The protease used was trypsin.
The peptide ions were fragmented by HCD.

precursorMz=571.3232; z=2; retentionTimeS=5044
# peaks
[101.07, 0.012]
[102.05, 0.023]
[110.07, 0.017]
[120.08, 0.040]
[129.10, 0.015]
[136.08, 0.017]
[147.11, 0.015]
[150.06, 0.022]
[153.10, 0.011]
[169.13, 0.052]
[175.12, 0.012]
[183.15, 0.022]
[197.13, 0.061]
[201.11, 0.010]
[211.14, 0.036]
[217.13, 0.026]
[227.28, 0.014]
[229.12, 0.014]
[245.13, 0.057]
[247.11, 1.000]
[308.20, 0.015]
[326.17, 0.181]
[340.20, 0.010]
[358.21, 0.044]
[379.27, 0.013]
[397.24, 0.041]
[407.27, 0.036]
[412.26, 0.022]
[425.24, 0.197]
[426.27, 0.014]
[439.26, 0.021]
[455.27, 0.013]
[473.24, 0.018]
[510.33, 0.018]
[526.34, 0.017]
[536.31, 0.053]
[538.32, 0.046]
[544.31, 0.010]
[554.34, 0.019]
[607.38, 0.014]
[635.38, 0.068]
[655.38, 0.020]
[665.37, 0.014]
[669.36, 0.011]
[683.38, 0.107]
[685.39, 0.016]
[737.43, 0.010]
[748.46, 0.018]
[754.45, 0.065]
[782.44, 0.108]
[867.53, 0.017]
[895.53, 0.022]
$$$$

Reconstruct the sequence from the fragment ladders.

The precursor's neutral mass is 1140.632 Da, given m/z 571.3232 and charge 2+.

b series, N-terminal residue first, counted from a proton (1.007):
b2 245.13: +244.12 = a gap that fits F + P, or L/I + M (order open)
b3 358.21: +113.08 = L/I
b4 455.27: +97.06 = P
b5 554.34: +99.07 = V
b6 683.38: +129.04 = E
b7 782.44: +99.06 = V
b8 895.53: +113.09 = L/I
Step from the final b ion to the whole peptide (MH+ - H2O): 228.10 = a gap that fits D + L/I, or E + V, or M + P, or N + N (order open)

These singly charged ions give only part of the sequence: <gap 244.12>LPVEVL<gap 228.10>. Leu and Ile weigh the same, so both are written L.

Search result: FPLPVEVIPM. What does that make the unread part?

Gap 244.12 -> FP (244.121)
Gap 228.10 -> PM (228.093)
The whole peptide comes to 1140.625 Da, against 1140.632 measured.

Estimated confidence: 99%
Peak assignments: [(150.06, "y1"), (247.11, "y2"), (245.13, "b2"), (358.21, "b3"), (455.27, "b4"), (554.34, "b5"), (683.38, "b6"), (782.44, "b7"), (895.53, "b8"), (669.36, "y6-H2O"), (340.20, "b3-H2O"), (665.37, "b6-H2O"), (217.13, "a2"), (526.34, "a5"), (655.38, "a6"), (754.45, "a7"), (867.53, "a8"), (169.13, "int PV-CO"), (183.15, "int PL-CO"), (197.13, "int PV"), (211.14, "int PL"), (229.12, "int VE"), (308.20, "int PLP"), (326.17, "int PVE"), (407.27, "int PLPV"), (425.24, "int PVEV"), (439.26, "int LPVE"), (536.31, "int PLPVE"), (538.32, "int PVEVI"), (635.38, "int PLPVEV"), (102.05, "immonium E"), (120.08, "immonium F")]